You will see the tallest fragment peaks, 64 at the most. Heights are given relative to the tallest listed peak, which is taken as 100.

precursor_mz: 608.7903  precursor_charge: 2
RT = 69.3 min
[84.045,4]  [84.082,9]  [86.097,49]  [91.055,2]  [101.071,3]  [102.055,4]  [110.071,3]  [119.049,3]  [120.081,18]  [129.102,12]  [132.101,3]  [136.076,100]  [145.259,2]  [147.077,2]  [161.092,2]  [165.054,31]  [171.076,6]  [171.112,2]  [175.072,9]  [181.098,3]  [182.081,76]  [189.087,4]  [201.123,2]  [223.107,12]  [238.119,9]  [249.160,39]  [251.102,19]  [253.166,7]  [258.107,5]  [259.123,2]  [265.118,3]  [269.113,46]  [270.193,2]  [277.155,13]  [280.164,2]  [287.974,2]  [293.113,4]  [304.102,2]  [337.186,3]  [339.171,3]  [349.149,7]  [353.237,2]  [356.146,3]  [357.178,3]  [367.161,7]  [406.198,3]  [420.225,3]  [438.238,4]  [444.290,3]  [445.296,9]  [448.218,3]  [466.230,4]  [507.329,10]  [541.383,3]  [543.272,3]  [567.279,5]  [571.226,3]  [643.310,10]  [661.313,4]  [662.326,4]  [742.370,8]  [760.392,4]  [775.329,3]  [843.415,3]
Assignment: YLEGPTVTSSY
Reliability: 0.99
Modified residues: none | Precursor error: +0.1 ppm | Bond coverage: 7 of 10 | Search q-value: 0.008 | Neutral mass: 1215.566 Da
Marked peaks:
[84.045,4][imm(E-H2O)]  [84.082,9][unknown]  [86.097,49][imm(L/I)]  [91.055,2][unknown]  [101.071,3][unknown]  [102.055,4][imm(E)]  [110.071,3][unknown]  [119.049,3][unknown]  [120.081,18][unknown]  [129.102,12][unknown]  [132.101,3][unknown]  [136.076,100][imm(Y)]  [145.259,2][unknown]  [147.077,2][int(SS-CO)]  [161.092,2][int(TS-CO)]  [165.054,31][unknown]  [171.076,6][int(TS-H2O)]  [171.112,2][unknown]  [175.072,9][int(SS)]  [181.098,3][unknown]  [182.081,76][y1+]  [189.087,4][int(TS)]  [201.123,2][int(TV)]  [223.107,12][unknown]  [238.119,9][unknown]  [249.160,39][a2+]  [251.102,19][y2-H2O+]  [253.166,7][unknown]  [258.107,5][unknown]  [259.123,2][unknown]  [265.118,3][unknown]  [269.113,46][y2+]  [270.193,2][unknown]  [277.155,13][b2+]  [280.164,2][unknown]  [287.974,2][unknown]  [293.113,4][unknown]  [304.102,2][unknown]  [337.186,3][unknown]  [339.171,3][unknown]  [349.149,7][unknown]  [353.237,2][unknown]  [356.146,3][y3+]  [357.178,3][unknown]  [367.161,7][unknown]  [406.198,3][b3+]  [420.225,3][unknown]  [438.238,4][unknown]  [444.290,3][unknown]  [445.296,9][unknown]  [448.218,3][unknown]  [466.230,4][unknown]  [507.329,10][unknown]  [541.383,3][unknown]  [543.272,3][unknown]  [567.279,5][unknown]  [571.226,3][unknown]  [643.310,10][b6-H2O+]  [661.313,4][b6+]  [662.326,4][unknown]  [742.370,8][b7-H2O+]  [760.392,4][b7+]  [775.329,3][unknown]  [843.415,3][unknown]

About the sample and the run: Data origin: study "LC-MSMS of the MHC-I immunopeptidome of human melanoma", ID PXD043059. The sample material stems from Homo sapiens. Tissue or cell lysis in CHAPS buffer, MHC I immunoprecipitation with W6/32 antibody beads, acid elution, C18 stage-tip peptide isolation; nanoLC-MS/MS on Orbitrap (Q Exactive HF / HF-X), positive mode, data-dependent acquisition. The sample: extract: MHC class I immunoprecipitated peptides. No protease digestion was performed before the peptides were measured.